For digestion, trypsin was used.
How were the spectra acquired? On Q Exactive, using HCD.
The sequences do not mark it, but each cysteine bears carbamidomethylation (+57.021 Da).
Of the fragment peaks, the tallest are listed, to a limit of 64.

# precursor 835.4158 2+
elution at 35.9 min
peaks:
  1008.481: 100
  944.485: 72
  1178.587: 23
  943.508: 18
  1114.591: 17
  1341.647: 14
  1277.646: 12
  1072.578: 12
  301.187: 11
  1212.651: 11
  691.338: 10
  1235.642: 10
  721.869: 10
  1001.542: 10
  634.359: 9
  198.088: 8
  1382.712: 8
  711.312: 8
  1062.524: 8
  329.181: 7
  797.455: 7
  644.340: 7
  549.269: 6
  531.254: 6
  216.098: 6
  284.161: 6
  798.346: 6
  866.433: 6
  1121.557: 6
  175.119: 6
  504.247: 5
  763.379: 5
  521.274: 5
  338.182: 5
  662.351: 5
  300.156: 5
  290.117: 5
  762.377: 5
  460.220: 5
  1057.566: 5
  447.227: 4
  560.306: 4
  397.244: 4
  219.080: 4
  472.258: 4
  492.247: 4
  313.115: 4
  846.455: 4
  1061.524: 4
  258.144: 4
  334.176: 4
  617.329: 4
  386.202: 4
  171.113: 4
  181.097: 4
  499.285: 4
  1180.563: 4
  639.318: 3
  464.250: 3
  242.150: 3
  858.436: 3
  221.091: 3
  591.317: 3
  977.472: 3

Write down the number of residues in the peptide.
It has 15 residues.

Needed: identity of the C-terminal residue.
Arginine, i.e. R.

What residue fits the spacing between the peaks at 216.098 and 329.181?
The gap equals 113.083 and corresponds to leucine or isoleucine (L/I), which has a residue mass of 113.084.

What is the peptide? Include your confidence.
ASGLYGLPLSPM[Oxidation]EYR (0.99)

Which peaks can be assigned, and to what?
  175.119 y1+
  198.088 b3-H2O+
  216.098 b3+
  258.144 internal-SGL
  301.187 a4+
  329.181 b4+
  334.176 internal-GLY
  338.182 y2+
  464.250 a5+
  492.247 b5+
  521.274 a6+
  531.254 b6-H2O+
  549.269 b6+
  634.359 a7+
  644.340 b7-H2O+
  662.351 b7+
  711.312 y5+
  798.346 y6+
  944.485 y8-CH4SO+
  1008.481 y8+
  1057.566 y9-CH4SO+
  1114.591 y10-CH4SO+
  1121.557 y9+
  1178.587 y10+
  1277.646 y11-CH4SO+
  1341.647 y11+

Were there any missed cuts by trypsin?
No missed cleavages.

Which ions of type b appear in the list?
b3, b4, b5, b6 and b7.